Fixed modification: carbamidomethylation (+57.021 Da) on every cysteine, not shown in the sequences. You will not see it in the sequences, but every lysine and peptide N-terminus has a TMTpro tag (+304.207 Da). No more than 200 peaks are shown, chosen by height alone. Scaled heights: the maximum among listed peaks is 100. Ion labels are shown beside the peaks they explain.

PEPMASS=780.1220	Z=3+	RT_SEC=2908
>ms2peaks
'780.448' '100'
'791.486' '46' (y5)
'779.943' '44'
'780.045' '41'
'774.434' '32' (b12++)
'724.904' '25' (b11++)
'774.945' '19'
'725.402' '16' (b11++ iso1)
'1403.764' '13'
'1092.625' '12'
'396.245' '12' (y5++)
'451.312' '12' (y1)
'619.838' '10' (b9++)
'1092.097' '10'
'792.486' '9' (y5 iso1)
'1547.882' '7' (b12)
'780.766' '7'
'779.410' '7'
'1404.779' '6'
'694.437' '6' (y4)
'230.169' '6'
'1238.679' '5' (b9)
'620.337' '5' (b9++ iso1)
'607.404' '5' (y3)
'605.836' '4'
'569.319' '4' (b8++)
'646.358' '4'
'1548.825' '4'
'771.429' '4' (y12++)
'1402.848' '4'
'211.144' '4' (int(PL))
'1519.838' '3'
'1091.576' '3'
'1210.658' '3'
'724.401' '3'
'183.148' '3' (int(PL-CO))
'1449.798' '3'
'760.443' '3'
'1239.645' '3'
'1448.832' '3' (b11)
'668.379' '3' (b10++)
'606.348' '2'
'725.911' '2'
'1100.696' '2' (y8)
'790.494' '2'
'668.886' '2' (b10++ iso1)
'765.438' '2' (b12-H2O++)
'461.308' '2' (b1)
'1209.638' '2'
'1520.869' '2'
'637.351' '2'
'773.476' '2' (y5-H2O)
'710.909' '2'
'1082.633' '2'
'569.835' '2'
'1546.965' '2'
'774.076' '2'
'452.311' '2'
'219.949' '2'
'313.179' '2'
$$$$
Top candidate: RPPAAPENTPLVPSGVK - very strong
Modified residues: only the fixed ones | Elemental formula: C93[13C]14H178N24[15N]4O29 | Theoretical neutral mass: 2337.3666 Da | Precursor mass error: -9.6 ppm | Matched intensity: 40% | Protein's organism: Homo sapiens | Precursor neutral mass: 2337.344 Da

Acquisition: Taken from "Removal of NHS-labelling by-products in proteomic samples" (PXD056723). Species in the dataset: Homo sapiens and Bos taurus. The sample: strain: Expi293; material: cell line tryptic peptides; treatment: Tris quench. Proteins were cut into peptides with trypsin. Peptides were fragmented with HCD and the spectra were recorded on Orbitrap Ascend.